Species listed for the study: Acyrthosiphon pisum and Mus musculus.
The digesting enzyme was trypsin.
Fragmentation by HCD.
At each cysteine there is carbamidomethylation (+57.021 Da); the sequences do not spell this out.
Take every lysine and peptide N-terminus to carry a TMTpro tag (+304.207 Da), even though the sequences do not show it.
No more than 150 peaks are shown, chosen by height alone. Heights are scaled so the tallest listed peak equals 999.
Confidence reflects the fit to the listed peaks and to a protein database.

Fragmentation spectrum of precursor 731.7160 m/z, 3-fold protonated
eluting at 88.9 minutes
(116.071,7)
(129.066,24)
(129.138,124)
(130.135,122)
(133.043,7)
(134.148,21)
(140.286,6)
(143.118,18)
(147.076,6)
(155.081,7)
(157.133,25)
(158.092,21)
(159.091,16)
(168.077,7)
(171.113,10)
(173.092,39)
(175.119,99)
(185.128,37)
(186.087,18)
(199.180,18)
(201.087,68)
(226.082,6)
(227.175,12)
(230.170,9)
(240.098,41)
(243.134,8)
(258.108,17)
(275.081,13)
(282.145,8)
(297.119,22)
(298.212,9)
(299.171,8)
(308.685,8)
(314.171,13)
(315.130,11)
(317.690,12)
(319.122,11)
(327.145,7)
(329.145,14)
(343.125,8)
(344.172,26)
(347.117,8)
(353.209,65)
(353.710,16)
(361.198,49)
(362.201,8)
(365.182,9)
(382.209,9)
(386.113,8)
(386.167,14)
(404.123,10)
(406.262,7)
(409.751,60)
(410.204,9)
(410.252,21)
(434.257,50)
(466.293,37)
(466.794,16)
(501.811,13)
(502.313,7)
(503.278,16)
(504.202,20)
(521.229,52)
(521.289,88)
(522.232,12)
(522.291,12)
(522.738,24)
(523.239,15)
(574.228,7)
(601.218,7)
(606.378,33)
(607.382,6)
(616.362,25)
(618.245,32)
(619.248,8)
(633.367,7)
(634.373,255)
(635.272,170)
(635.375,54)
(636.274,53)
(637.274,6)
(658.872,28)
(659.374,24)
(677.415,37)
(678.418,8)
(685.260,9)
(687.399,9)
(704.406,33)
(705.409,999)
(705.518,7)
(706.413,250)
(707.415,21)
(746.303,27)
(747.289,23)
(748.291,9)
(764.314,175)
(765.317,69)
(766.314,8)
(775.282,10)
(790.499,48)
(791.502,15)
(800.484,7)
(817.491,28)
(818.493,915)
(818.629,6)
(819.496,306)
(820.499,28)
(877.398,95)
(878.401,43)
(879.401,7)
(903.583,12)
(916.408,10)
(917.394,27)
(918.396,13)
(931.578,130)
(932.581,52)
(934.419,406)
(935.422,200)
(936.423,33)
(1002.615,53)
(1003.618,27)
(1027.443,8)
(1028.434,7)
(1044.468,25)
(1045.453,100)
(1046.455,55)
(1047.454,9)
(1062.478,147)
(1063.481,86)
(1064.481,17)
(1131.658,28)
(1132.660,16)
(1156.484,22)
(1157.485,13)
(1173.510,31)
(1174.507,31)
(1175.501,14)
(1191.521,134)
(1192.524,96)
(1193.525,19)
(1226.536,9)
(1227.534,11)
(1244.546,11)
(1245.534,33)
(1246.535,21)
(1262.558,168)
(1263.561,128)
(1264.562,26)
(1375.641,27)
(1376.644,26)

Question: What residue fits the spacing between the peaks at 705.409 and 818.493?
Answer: The observed gap, 113.084, agrees with the residue mass of leucine or isoleucine (L/I), 113.084.

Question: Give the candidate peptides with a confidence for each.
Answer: {"ESLALIAEQGLENCWR": "99%"}

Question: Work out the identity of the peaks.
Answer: reporter ion = 129.138, reporter ion = 130.135, immonium C(cam) = 133.043, reporter ion = 134.148, internal GL-CO = 143.118, internal LA-CO = 157.133, y1-NH3 = 158.092, immonium W = 159.091, internal GL = 171.113, internal AE-CO = 173.092, y1 = 175.119, internal LA = 185.128, internal QG = 186.087, internal LI-CO = 199.180, internal AE = 201.087, internal LI = 227.175, internal EQ-H2O = 240.098, internal LE = 243.134, internal EQ = 258.108, internal NC = 275.081, internal EQG-H2O = 297.119, internal LAL = 298.212, internal QGL = 299.171, internal IAE = 314.171, internal EQG = 315.130, internal CW-CO = 319.122, internal AEQ = 329.145, y2-NH3 = 344.172, internal CW = 347.117, y2 = 361.198, y2 isotope = 362.201, internal ENC-H2O = 386.113, internal AEQG = 386.167, internal ENC = 404.123, a1 = 406.262, b1 = 434.257, b2-H2O = 503.278, y3-NH3 = 504.202, y3 = 521.229, b2 = 521.289, y3 isotope = 522.232, b2 isotope = 522.291, y8-H2O++ = 522.738, y8-H2O++ isotope = 523.239, a3 = 606.378, a3 isotope = 607.382, b3-H2O = 616.362, y4-NH3 = 618.245, y4-NH3 isotope = 619.248, b3 = 634.373, y4 = 635.272, b3 isotope = 635.375, y4 isotope = 636.274, y4 2nd isotope = 637.274, a4 = 677.415, a4 isotope = 678.418, b4-H2O = 687.399, b4 = 705.409, b4 isotope = 706.413, b4 2nd isotope = 707.415, y5-H2O = 746.303, y5-NH3 = 747.289, y5-NH3 isotope = 748.291, y5 = 764.314, y5 isotope = 765.317, y5 2nd isotope = 766.314, a5 = 790.499, a5 isotope = 791.502, b5-H2O = 800.484, b5 = 818.493, b5 isotope = 819.496, b5 2nd isotope = 820.499, y6 = 877.398, y6 isotope = 878.401, y6 2nd isotope = 879.401, a6 = 903.583, y7-H2O = 916.408, y7-NH3 = 917.394, y7-NH3 isotope = 918.396, b6 = 931.578, b6 isotope = 932.581, y7 = 934.419, y7 isotope = 935.422, y7 2nd isotope = 936.423, b7 = 1002.615, b7 isotope = 1003.618, y8-H2O = 1044.468, y8-NH3 = 1045.453, y8-NH3 isotope = 1046.455, y8-NH3 2nd isotope = 1047.454, y8 = 1062.478, y8 isotope = 1063.481, y8 2nd isotope = 1064.481, b8 = 1131.658, b8 isotope = 1132.660, y9-H2O = 1173.510, y9-H2O isotope = 1174.507, y9-H2O 2nd isotope = 1175.501, y9 = 1191.521, y9 isotope = 1192.524, y9 2nd isotope = 1193.525, y10-H2O = 1244.546, y10-NH3 = 1245.534, y10-NH3 isotope = 1246.535, y10 = 1262.558, y10 isotope = 1263.561, y10 2nd isotope = 1264.562, y11 = 1375.641, y11 isotope = 1376.644

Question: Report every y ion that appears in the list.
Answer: y1, y2, y3, y4, y5, y6, y7, y8, y9, y10 and y11.

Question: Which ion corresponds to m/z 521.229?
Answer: The ion y3 gives the peak at m/z 521.229; it corresponds to the last 3 residues (CWR), charge 1+.

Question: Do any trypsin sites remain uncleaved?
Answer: No missed cleavages.

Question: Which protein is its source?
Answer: Alanine--glyoxylate aminotransferase (Agxt, O35423, Mus musculus), residues 296 to 311.